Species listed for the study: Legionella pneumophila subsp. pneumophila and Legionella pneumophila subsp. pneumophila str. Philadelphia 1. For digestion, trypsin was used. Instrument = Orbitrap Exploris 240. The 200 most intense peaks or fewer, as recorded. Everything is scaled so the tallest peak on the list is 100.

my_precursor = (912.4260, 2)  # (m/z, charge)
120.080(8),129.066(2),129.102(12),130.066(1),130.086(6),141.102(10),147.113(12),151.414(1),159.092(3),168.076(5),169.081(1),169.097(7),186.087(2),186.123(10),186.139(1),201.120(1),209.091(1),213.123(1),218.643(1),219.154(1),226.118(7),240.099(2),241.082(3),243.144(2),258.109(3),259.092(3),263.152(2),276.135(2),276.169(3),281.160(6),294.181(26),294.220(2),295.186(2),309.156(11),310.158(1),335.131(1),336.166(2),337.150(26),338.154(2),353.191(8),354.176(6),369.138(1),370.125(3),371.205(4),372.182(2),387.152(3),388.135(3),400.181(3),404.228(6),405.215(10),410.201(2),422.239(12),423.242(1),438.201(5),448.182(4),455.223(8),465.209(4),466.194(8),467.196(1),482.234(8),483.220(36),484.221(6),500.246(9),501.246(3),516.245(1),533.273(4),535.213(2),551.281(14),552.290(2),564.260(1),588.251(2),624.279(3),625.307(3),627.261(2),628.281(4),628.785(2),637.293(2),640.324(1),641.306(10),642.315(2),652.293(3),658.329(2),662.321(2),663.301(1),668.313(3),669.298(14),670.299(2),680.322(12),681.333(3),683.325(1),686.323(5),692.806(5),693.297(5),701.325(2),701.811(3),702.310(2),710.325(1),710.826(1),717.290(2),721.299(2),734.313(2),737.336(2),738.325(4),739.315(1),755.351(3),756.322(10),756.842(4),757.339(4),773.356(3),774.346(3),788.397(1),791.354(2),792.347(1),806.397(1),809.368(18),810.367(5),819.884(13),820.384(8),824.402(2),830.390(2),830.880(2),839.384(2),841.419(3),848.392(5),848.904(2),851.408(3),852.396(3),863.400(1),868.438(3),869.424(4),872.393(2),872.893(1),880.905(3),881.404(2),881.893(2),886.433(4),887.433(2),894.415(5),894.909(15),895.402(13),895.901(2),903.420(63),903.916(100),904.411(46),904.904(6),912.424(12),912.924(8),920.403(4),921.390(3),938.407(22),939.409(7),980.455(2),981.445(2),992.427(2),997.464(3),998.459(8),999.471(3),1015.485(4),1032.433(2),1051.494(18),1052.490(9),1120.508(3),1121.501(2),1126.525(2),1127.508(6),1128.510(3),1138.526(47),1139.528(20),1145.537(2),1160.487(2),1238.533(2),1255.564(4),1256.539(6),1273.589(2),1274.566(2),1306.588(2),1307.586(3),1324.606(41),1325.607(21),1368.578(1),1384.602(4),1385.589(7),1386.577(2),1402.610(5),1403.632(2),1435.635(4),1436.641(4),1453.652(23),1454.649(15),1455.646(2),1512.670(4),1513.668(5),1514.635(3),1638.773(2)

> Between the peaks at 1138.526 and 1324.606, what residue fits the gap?
The spacing comes out at 186.080. That corresponds to tryptophan (W), residue mass 186.079.

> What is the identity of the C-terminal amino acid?
K (lysine).

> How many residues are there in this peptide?
Its length is 14 residues.

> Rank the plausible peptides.
- QGK(+57.02)EWSLEEEEQFK 90%

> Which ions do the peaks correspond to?
120.080 -> F immonium | 129.102 -> y1-H2O | 130.086 -> y1-NH3 | 147.113 -> y1 | 159.092 -> W immonium | 168.076 -> b2-H2O | 169.081 -> b2-H2O isotope | 186.087 -> b2 | 240.099 -> internal EQ-H2O | 241.082 -> internal EE-H2O | 243.144 -> internal GK(+57.02) | 258.109 -> internal EQ | 259.092 -> internal EE | 276.135 -> internal QF | 276.169 -> y2-H2O | 294.181 -> y2 | 295.186 -> y2 isotope | 353.191 -> b3-H2O | 354.176 -> b3-NH3 | 369.138 -> internal EEQ-H2O | 370.125 -> internal EEE-H2O | 371.205 -> b3 | 387.152 -> internal EEQ | 388.135 -> internal EEE | 404.228 -> y3-H2O | 405.215 -> y3-NH3 | 422.239 -> y3 | 423.242 -> y3 isotope | 482.234 -> b4-H2O | 483.220 -> b4-NH3 | 484.221 -> b4-NH3 isotope | 500.246 -> b4 | 501.246 -> internal K(+57.02)EW | 516.245 -> internal EWSL | 533.273 -> y4-H2O | 551.281 -> y4 | 564.260 -> b9-NH3++ | 628.281 -> b10-H2O++ | 628.785 -> b10-H2O++ isotope | 637.293 -> b10++ | 658.329 -> a5 | 662.321 -> y5-H2O | 663.301 -> y5-NH3 | 668.313 -> b5-H2O | 669.298 -> b5-NH3 | 670.299 -> b5-NH3 isotope | 680.322 -> y5 | 686.323 -> b5 | 692.806 -> b11-H2O++ | 693.297 -> b11-NH3++ | 701.811 -> b11++ | 702.310 -> b11++ isotope | 755.351 -> b6-H2O | 756.322 -> b6-NH3 | 756.842 -> b12-H2O++ | 757.339 -> b12-H2O++ isotope | 773.356 -> b6 | 791.354 -> y6-H2O | 792.347 -> y6-NH3 | 809.368 -> y6 | 810.367 -> y6 isotope | 819.884 -> y12++ | 820.384 -> y12++ isotope | 848.392 -> y13++ | 868.438 -> b7-H2O | 869.424 -> b7-NH3 | 886.433 -> b7 | 887.433 -> b7 isotope | 903.420 -> precursor-H2O++ | 903.916 -> precursor-NH3++ | 904.411 -> precursor-NH3++ isotope | 912.424 -> precursor++ | 912.924 -> precursor++ isotope | 920.403 -> y7-H2O | 921.390 -> y7-NH3 | 938.407 -> y7 | 939.409 -> y7 isotope | 997.464 -> b8-H2O | 998.459 -> b8-NH3 | 999.471 -> b8-NH3 isotope | 1015.485 -> b8 | 1051.494 -> y8 | 1052.490 -> y8 isotope | 1120.508 -> y9-H2O | 1121.501 -> y9-H2O isotope | 1126.525 -> b9-H2O | 1127.508 -> b9-NH3 | 1128.510 -> b9-NH3 isotope | 1138.526 -> y9 | 1139.528 -> y9 isotope | 1255.564 -> b10-H2O | 1256.539 -> b10-NH3 | 1306.588 -> y10-H2O | 1307.586 -> y10-NH3 | 1324.606 -> y10 | 1325.607 -> y10 isotope | 1384.602 -> b11-H2O | 1385.589 -> b11-NH3 | 1402.610 -> b11 | 1435.635 -> y11-H2O | 1436.641 -> y11-H2O isotope | 1453.652 -> y11 | 1454.649 -> y11 isotope | 1455.646 -> y11 2nd isotope | 1512.670 -> b12-H2O | 1513.668 -> b12-H2O isotope | 1638.773 -> y12

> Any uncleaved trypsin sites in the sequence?
None.

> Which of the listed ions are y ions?
y1, y2, y3, y4, y5, y6, y7, y8, y9, y10, y11, y12 and y13.

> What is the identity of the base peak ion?
Peak at m/z 903.916, assigned precursor-NH3++: the whole peptide after loss of ammonia.

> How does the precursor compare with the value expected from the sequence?
Error 0.0 ppm vs. calculated m/z 912.4260.